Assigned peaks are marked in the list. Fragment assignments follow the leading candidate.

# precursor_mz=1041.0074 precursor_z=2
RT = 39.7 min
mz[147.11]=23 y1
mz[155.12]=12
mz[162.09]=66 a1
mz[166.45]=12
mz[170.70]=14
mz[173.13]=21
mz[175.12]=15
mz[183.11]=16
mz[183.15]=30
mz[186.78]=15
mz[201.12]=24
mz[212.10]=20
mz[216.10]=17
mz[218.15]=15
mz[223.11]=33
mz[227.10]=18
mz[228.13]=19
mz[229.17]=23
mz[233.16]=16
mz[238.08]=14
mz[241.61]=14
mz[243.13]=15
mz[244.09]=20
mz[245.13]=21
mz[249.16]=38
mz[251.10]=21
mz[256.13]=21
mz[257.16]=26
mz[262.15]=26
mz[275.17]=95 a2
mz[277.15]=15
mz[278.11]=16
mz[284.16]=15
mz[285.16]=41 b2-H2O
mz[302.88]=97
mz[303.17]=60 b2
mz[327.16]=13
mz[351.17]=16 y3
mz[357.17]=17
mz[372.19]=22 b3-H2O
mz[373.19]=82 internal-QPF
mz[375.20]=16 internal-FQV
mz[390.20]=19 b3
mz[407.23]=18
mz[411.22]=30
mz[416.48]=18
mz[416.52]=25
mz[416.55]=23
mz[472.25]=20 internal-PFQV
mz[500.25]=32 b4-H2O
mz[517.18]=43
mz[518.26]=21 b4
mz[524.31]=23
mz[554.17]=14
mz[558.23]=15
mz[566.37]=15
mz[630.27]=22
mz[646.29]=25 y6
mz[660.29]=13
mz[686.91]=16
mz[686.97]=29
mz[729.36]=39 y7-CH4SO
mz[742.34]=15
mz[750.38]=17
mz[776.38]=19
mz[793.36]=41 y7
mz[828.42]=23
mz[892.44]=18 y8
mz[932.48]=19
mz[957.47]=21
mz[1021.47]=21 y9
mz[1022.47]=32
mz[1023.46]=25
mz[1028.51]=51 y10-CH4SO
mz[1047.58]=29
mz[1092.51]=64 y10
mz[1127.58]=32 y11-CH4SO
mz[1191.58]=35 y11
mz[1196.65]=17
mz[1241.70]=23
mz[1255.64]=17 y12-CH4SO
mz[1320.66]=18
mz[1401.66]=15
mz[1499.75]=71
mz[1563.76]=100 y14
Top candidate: (+42.01)-FLSQPFQVAEVFTGHM(+15.99)GK 0.85
Mods: acetylation on the N-terminus and oxidation on M16 | Elemental formula: C96H141N23O27S | Explained intensity: 41% | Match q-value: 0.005 | Source protein: ATP synthase F(1) complex catalytic subunit beta, mitochondrial (Atp5f1b, P56480) | Observed mass: 2080.000 Da | Order taken from the database: F1-L2, P5-Q7, T13-H15, M16-G17

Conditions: Sample source (organism): Mus musculus. Sample conditions: genotype: wild type; treatment: anti-DBT antibody pull-down. The protease used was trypsin. The fragmentation method was HCD, and the measurements were made on Q Exactive.